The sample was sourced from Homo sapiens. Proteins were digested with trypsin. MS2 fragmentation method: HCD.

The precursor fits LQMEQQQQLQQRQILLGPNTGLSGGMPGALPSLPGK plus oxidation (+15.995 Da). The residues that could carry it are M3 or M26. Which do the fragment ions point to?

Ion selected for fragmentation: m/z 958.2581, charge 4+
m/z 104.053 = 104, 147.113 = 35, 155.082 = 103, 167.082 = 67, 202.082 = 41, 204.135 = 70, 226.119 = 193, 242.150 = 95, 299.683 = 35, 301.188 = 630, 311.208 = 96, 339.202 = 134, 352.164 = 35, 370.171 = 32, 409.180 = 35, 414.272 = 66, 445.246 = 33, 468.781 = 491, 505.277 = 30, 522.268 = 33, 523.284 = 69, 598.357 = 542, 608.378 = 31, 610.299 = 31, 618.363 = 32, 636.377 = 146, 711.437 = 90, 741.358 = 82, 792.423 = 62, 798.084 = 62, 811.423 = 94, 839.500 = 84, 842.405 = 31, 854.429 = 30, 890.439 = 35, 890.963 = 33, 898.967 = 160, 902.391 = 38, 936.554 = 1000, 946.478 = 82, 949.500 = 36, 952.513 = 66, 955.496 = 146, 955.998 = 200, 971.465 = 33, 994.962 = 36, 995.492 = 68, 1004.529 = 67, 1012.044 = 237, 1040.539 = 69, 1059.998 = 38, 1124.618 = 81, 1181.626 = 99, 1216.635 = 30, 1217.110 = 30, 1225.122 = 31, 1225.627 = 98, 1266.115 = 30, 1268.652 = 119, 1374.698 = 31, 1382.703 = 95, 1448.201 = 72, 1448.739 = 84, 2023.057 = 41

LQM[+15.9949]EQQQQLQQRQILLGPNTGLSGGMPGALPSLPGK, modified at M3. Compatible with b14^2+ at 898.967, b15^2+ at 955.496 and b16^2+ at 1012.044: M3. Not compatible: M26.

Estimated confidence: 0.99
Marked peaks: imm(M) 104.053; y1 147.113; internal GP 155.082; internal SGG 202.082; y2 204.135; internal PGA 226.119; b2 242.150; y6^2+ 299.683; y3 301.188; internal PGAL 339.202; internal GPNT 370.171; y4 414.272; y10^2+ 468.781; internal PGALPS 523.284; y6 598.357; y7 711.437; y9 839.500; b13^2+ 842.405; b14-NH3^2+ 890.439; b14^2+ 898.967; b7 902.391; y10 936.554; b15-H2O^2+ 946.478; y21-NH3^2+ 952.513; b15^2+ 955.496; b15^2+ 13C 955.998; b16^2+ 1012.044; b17^2+ 1040.539; y12 1124.618; y13 1181.626; b21-NH3^2+ 1216.635; b21^2+ 1225.122; y14 1268.652; b16 2023.057